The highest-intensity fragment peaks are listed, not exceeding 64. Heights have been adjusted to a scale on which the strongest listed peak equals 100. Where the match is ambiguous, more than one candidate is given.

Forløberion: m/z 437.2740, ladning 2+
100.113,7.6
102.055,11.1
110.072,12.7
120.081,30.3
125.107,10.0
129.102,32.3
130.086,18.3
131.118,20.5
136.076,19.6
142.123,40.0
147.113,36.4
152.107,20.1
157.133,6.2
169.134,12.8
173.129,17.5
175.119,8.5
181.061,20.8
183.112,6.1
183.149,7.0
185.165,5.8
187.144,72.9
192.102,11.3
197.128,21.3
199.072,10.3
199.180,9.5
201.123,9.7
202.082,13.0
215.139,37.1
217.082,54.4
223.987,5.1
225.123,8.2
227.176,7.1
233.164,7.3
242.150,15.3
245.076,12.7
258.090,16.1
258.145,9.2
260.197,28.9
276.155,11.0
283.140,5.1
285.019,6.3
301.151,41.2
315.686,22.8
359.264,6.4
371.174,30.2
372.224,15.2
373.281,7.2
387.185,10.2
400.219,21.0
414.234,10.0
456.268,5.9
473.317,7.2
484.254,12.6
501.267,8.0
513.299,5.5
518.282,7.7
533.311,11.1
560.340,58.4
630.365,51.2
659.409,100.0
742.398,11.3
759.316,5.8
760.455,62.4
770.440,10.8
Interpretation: LTVSNVLK
Estimated confidence: 99%
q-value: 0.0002 | Taxon: Homo sapiens | Observed mass: 872.533 Da
Assigned peaks:
147.113 y1
260.197 y2
359.264 y3
560.340 y5
659.409 y6
760.455 y7
215.139 b2
129.102 y1-H2O
130.086 y1-NH3
197.128 b2-H2O
187.144 a2
283.140 internal-VSN-H2O
301.151 internal-VSN
400.219 internal-VSNV
414.234 internal-SNVL

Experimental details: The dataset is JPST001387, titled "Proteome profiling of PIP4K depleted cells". Organism of origin: Homo sapiens. Experimental condition: strain: U2OS; material: cells. Digestion of the proteins employed trypsin. Acquired on Q Exactive.